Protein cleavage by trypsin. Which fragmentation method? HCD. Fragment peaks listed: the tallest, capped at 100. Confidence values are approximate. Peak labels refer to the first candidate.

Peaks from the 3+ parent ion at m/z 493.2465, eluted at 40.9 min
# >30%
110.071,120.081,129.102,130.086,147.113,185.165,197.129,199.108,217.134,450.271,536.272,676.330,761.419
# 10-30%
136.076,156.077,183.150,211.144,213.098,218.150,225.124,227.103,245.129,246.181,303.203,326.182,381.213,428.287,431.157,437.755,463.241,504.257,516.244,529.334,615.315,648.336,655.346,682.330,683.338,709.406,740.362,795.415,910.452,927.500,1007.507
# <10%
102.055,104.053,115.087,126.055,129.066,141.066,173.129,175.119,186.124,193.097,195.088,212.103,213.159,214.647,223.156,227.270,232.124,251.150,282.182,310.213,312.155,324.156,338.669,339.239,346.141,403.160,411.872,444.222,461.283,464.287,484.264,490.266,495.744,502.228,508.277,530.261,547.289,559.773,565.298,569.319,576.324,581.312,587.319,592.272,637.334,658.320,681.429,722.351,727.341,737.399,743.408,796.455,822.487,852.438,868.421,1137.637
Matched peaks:
  120.081 F immonium
  217.134 a2
  110.071 H immonium
  213.098 y2
  156.077 y1
  136.076 Y immonium
  1007.507 y9
  504.257 y9^2
  463.241 y4
  326.182 y3
  682.330 int(PNGYLH)
  910.452 y8
  245.129 b2
  576.324 y5
  444.222 y12^3
  495.744 y9-17^2
  592.272 int(PPEPNG)
  559.773 y10-18^2
  324.156 int(PPE)
  195.088 y2-18
  102.055 E immonium
  232.124 y4^2
  411.872 y11^3
Best hit: FPPEPNGYLHIGH (0.99)
Formula: C70H96N18O18
Monoisotopic mass: 1476.7150 Da
Share of listed intensity explained: 24%
Backbone bonds with an ion: 9 of 12
Neutral mass: 1476.718 Da
Residues the ladder does not order: P3-E4, N6-Y8